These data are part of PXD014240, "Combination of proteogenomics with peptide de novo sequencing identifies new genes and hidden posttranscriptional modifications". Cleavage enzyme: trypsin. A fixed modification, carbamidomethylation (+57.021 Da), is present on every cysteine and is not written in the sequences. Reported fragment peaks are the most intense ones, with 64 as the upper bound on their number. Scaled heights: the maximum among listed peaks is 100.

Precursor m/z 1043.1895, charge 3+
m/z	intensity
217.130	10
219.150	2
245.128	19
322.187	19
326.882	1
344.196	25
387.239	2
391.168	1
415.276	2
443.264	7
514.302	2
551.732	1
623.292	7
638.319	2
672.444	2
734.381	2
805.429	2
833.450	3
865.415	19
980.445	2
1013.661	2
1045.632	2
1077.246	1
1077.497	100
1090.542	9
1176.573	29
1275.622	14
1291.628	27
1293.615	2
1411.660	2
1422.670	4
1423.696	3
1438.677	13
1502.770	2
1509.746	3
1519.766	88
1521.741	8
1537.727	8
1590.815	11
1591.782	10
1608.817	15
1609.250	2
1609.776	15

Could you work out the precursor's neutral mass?
Take the m/z, subtract 1.00728, multiply what remains by 3, and you get 3126.547 Da.

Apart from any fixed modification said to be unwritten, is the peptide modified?
No, there is none to report.

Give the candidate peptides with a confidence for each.
#1 GLDTPIHVDAASGGFVAPFVVPDLEWDFR (99%)

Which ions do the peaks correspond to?
245.128 is PF internal, 322.187 is y2, 344.196 is PFV internal, 443.264 is PFVV internal, 623.292 is y4, 638.319 is y10²⁺, 734.381 is b7, 833.450 is b8, 865.415 is y6, 980.445 is y7, 1077.497 is y8, 1090.542 is b11, 1176.573 is y9, 1275.622 is y10, 1291.628 is b14, 1438.677 is b15, 1519.766 is y12, 1590.815 is y13, 1608.817 is b17

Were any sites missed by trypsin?
None.

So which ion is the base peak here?
At m/z 1077.497: y8, corresponding to the last 8 residues (PDLEWDFR), charge 1+.

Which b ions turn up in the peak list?
b7, b8, b11, b14, b15 and b17.

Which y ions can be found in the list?
y2, y4, y6, y7, y8, y9, y10, y12 and y13.